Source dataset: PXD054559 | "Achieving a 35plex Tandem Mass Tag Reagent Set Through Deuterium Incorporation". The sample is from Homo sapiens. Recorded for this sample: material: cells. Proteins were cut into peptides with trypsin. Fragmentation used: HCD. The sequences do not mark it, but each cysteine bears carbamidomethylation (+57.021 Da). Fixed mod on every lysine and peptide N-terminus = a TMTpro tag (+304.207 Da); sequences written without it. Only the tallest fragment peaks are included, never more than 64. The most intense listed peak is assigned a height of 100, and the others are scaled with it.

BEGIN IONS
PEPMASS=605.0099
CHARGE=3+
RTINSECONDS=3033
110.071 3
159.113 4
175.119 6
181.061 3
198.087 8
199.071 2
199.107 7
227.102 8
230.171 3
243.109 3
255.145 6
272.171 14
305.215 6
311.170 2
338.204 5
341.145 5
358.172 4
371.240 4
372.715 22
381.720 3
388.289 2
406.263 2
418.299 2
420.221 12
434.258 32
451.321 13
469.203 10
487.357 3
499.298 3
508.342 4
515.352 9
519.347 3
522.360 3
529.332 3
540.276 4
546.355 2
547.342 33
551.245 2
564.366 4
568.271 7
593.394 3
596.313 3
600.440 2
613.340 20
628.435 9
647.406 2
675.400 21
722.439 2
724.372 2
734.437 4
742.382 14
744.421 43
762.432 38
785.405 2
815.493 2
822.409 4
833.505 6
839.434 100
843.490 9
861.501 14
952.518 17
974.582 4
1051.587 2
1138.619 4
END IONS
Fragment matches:
* 175.119 = y1
* 199.107 = int. PE-CO
* 227.102 = int. PE
* 243.109 = int. NQ
* 255.145 = y2-NH3
* 272.171 = y2
* 305.215 = intact tag
* 341.145 = int. PEN
* 371.240 = y3
* 406.263 = a1
* 420.221 = y7^2
* 434.258 = b1
* 469.203 = int. PENQ
* 499.298 = y4
* 519.347 = a2
* 529.332 = b2-H2O
* 547.342 = b2
* 568.271 = int. PENQV
* 596.313 = y5-NH3
* 613.340 = y5
* 647.406 = a3
* 675.400 = b3
* 724.372 = y6-H2O
* 734.437 = a4
* 742.382 = y6
* 744.421 = b4-H2O
* 762.432 = b4
* 822.409 = y7-NH3
* 833.505 = a5
* 839.434 = y7
* 843.490 = b5-H2O
* 861.501 = b5
* 952.518 = y8
* 974.582 = b6
* 1051.587 = y9
* 1138.619 = y10
Leading candidate: EIQSVLPENQVPR
Confidence: 0.99
Runners-up: n/a
Mods: only the fixed ones; Chemical formula: C73[13C]7H134N20[15N]2O25; Bonds covered: 12 of 12; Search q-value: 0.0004; Organism: Homo sapiens; Stretches of unproven order: none